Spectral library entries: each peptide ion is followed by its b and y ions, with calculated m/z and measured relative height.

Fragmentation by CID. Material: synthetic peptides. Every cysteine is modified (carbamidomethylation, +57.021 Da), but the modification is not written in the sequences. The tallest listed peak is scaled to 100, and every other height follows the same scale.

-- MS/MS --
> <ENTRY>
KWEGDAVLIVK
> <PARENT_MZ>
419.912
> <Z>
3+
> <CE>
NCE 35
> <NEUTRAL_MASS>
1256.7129
mass/charge,Int.,Annotation
147.11,4.30,y1
158.09,0.37,b2++
180.14,0.52,y3++
222.62,0.38,b3++
236.68,27.56,y4++
246.18,9.97,y2
251.13,1.15,b4++
286.21,11.41,y5++
308.64,9.34,b5++
315.18,1.62,b2
321.73,13.90,y6++
344.16,12.49,b6++
359.27,34.84,y3
393.69,61.33,b7++
407.76,12.76,y8++
444.22,3.20,b3
450.23,25.29,b8++
472.28,100.00,y9++
472.35,100.00,y4
501.25,3.78,b4
506.78,13.64,b9++
556.31,11.33,b10++
565.32,3.29,y10++
571.42,21.68,y5
616.27,11.83,b5
642.45,5.85,y6
687.31,31.42,b6
757.48,0.55,y7
786.38,13.21,b7
814.50,0.05,y8
899.46,1.48,b8
1012.55,0.41,b9

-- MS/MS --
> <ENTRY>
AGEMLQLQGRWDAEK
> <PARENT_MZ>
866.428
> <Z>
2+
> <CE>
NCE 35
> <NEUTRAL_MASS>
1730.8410
mass/charge,Int.,Annotation
258.11,6.74,b3
276.16,3.98,y2
347.19,28.71,y3
389.15,15.09,b4
431.21,5.08,y7++
462.22,15.19,y4
502.23,20.83,b5
542.78,2.59,b10++
630.29,12.13,b6
648.30,27.05,y5
672.36,22.03,y11++
693.34,6.66,b12++
728.85,13.26,b13++
737.88,38.38,y12++
743.38,19.51,b7
793.38,22.38,b14++
802.40,37.67,y13++
804.40,17.08,y6
861.42,3.74,y7
871.43,3.77,b8
928.46,4.59,b9
989.48,50.10,y8
1084.56,63.96,b10
1102.56,68.07,y9
1230.62,37.26,y10
1270.64,21.90,b11
1343.71,14.84,y11
1385.66,100.00,b12
1456.70,37.77,b13
1474.75,2.28,y12
1585.74,48.51,b14
1603.79,8.86,y13
1660.81,0.33,y14

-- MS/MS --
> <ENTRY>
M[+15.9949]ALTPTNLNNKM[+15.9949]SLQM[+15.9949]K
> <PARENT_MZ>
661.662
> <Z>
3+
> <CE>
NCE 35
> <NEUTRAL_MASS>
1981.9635
mass/charge,Int.,Annotation
219.08,7.34,b2
268.15,3.52,y4++
294.15,0.69,y2
311.67,0.33,y5++
332.16,16.21,b3
385.18,0.52,y6++
422.21,0.47,y3
433.21,9.06,b4
449.23,0.42,y7++
506.25,0.83,y8++
530.26,0.37,b5
535.29,1.21,y4
607.81,1.34,b11++
619.82,17.58,y10++
622.32,1.73,y5
631.31,2.35,b6
676.84,0.53,y11++
681.33,0.11,b12++
727.36,1.82,y12++
745.35,2.12,b7
769.36,1.58,y6
775.89,100.00,y13++
781.39,0.47,b14++
845.42,0.62,b15++
897.45,0.84,y7
918.94,9.15,b16++
972.48,0.18,b9
1011.50,0.31,y8
1086.52,0.12,b10
1125.54,0.30,y9
1214.62,0.31,b11
1238.62,0.02,y10
1352.67,0.08,y11
1361.66,0.02,b12

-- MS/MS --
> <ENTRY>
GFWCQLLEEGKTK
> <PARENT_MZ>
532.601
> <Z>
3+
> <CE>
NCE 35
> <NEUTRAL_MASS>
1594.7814
mass/charge,Int.,Annotation
188.63,0.21,y3++
205.10,4.85,b2
217.14,0.44,y4++
248.16,0.67,y2
281.66,0.27,y5++
346.18,1.80,y6++
376.26,1.33,y3
391.18,2.26,b3
433.28,1.54,y4
459.27,3.01,y8++
523.30,15.11,y9++
551.21,2.89,b4
562.32,0.65,y5
603.31,18.73,y10++
674.82,1.24,b11++
679.27,0.87,b5
691.36,1.55,y6
696.35,100.00,y11++
725.35,0.68,b12++
792.35,0.92,b6
804.45,1.19,y7
905.43,0.18,b7
917.53,1.00,y8
1034.48,0.20,b8
1163.52,0.04,b9

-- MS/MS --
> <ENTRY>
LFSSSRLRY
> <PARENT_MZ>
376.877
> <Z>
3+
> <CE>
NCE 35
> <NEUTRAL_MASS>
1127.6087
mass/charge,Int.,Annotation
169.59,0.01,y2++
182.08,0.25,y1
226.14,0.01,y3++
261.16,21.56,b2
338.18,0.08,y2
339.68,0.73,b6++
348.19,1.23,b3
434.74,40.26,y7++
435.22,100.00,b4
451.27,0.24,y3
474.27,0.31,b8++
508.27,91.46,y8++
522.26,0.07,b5
607.37,0.01,y4
678.36,0.02,b6
694.40,0.01,y5
781.43,0.01,y6
791.44,0.01,b7

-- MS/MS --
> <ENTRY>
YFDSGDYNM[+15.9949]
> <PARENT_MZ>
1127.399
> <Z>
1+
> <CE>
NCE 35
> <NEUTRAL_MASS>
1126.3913
mass/charge,Int.,Annotation
426.17,14.04,b3
443.16,20.17,y3
513.20,4.61,b4
558.19,9.73,y4
570.22,5.43,b5
615.21,16.14,y5
685.25,48.78,b6
702.24,42.94,y6
817.27,46.63,y7
848.31,100.00,b7
962.35,97.22,b8
964.34,6.02,y8